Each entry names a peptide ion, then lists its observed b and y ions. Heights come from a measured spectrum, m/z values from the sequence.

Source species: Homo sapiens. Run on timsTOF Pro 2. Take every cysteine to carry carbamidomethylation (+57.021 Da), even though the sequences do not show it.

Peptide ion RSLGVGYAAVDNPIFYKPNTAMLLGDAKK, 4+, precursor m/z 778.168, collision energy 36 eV
244.140[55] "b2"
357.224[51] "b3"
367.203[63] "b7(2+)"
402.722[50] "b8(2+)"
438.240[100] "b9(2+)"
461.272[44] "y4"
487.775[53] "b10(2+)"
513.314[65] "b5"
518.293[56] "y5"
570.336[40] "b6"
602.309[64] "b12(2+)"
629.845[44] "y12(2+)"
631.377[30] "y6"
707.378[28] "b14(2+)"
733.399[35] "b7"
744.461[26] "y7"
804.436[44] "b8"
848.958[48] "y15(2+)"
862.444[53] "b16(2+)"
875.473[58] "b9"
875.502[10] "y8"
905.500[45] "y16(2+)"
946.539[43] "y9"
954.027[75] "y17(2+)"
974.542[50] "b10"
1011.048[48] "y18(2+)"
1032.039[40] "b19(2+)"
1068.562[38] "y19(2+)"
1089.569[9] "b11"
1118.096[59] "y20(2+)"
1161.630[50] "y11"
1183.602[25] "b22(2+)"
1203.612[22] "b12"
1258.682[40] "y12"
1300.664[4] "b13"
1386.777[26] "y13"
1413.749[11] "b14"

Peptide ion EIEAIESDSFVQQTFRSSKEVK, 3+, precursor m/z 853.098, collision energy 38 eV
243.134[42] "b2"
372.177[30] "b3"
443.214[49] "b4"
556.298[25] "b5"
669.362[17] "y11(2+)"
685.340[15] "b6"
772.372[28] "b7"
835.947[20] "y14(2+)"
893.460[28] "y15(2+)"
936.976[25] "y16(2+)"
1001.497[100] "y17(2+)"
1058.039[29] "y18(2+)"
1093.558[21] "y19(2+)"
1158.079[27] "y20(2+)"
1209.659[14] "y10"
1337.717[5] "y11"

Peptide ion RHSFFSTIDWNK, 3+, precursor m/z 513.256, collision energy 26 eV
338.172[64] "b5(2+)"
338.177[51] "y5(2+)"
381.199[60] "b3"
388.701[53] "y6(2+)"
447.235[24] "y3"
528.268[33] "b4"
562.262[100] "y4"
675.336[36] "b5"
675.346[43] "y5"
762.368[15] "b6"
776.394[41] "y6"
863.416[36] "b7"
863.426[51] "y7"
1091.527[32] "b9"

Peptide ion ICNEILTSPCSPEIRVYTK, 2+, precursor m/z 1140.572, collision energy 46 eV
248.160[74] "y2"
517.208[100] "b4"
630.292[21] "b5"
666.393[50] "y5"
844.423[66] "b7"
931.455[59] "b8"
1092.605[57] "y9"
1537.768[58] "y13"

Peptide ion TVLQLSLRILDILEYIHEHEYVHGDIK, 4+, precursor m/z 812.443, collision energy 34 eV
260.197[67] "y2"
432.245[42] "y4"
442.266[32] "b4"
512.829[40] "b9(2+)"
555.350[49] "b5"
569.304[37] "y5"
626.885[100] "b11(2+)"
682.323[43] "y11(2+)"
683.427[24] "b12(2+)"
739.969[47] "b13(2+)"
831.436[27] "y7"
884.918[46] "y14(2+)"
911.567[17] "b8"
941.460[4] "y15(2+)"
960.479[19] "y8"
998.002[37] "y16(2+)"
1024.651[30] "b9"
1055.516[32] "y17(2+)"
1112.058[27] "y18(2+)"
1168.600[42] "y19(2+)"

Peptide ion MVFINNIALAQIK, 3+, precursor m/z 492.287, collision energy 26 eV
260.197[42] "y2"
378.185[26] "b3"
459.293[64] "y4"
491.269[69] "b4"
572.377[48] "y5"
605.312[63] "b5"
643.414[100] "y6"
719.354[71] "b6"
870.541[22] "y8"
903.476[42] "b8"
984.584[64] "y9"